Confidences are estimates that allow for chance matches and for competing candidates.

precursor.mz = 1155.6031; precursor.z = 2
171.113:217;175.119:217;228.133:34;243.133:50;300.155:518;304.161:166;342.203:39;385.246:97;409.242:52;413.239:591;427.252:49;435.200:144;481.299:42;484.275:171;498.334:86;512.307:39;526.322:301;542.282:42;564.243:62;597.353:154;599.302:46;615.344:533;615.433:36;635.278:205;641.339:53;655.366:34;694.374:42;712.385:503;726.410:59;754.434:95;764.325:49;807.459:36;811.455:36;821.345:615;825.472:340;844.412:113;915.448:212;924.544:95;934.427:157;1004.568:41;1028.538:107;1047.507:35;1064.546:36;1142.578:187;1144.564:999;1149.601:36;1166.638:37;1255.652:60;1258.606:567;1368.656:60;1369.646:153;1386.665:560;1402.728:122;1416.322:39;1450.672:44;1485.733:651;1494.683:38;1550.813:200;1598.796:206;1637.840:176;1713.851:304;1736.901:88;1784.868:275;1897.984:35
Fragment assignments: 175.119 y1 | 304.161 y2 | 435.200 y3 | 564.243 y4 | 635.278 y5 | 764.325 y6 | 821.345 y7 | 934.427 y8 | 1047.507 y9 | 1144.564 y10 | 1258.606 y11 | 1386.665 y12 | 1485.733 y13 | 1713.851 y15 | 1784.868 y16 | 171.113 b2 | 300.155 b3 | 413.239 b4 | 526.322 b5 | 597.353 b6 | 712.385 b7 | 825.472 b8 | 924.544 b9 | 1166.638 b11 | 1368.656 y12-H2O | 1369.646 y12-NH3 | 694.374 b7-H2O | 807.459 b8-H2O | 1149.601 b11-NH3 | 385.246 a4 | 228.133 int VQ | 243.133 int EI | 342.203 int VEI | 427.252 int EILA
Possible identities:
  AVEILADIVQNPLLGEAEMER, secure, 99%
Mods: none
Formula: C100H168N26O34S
Explained intensity: 73%
Bonds covered: 19 of 20
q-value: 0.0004
Observed mass: 2309.192 Da
Residues whose order the peaks leave open: A1-V2

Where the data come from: Source species: Trichoplax sp. H2. Sample details: material: whole animals. Digest: trypsin. Peptides were fragmented with HCD and the spectra were recorded on Q Exactive.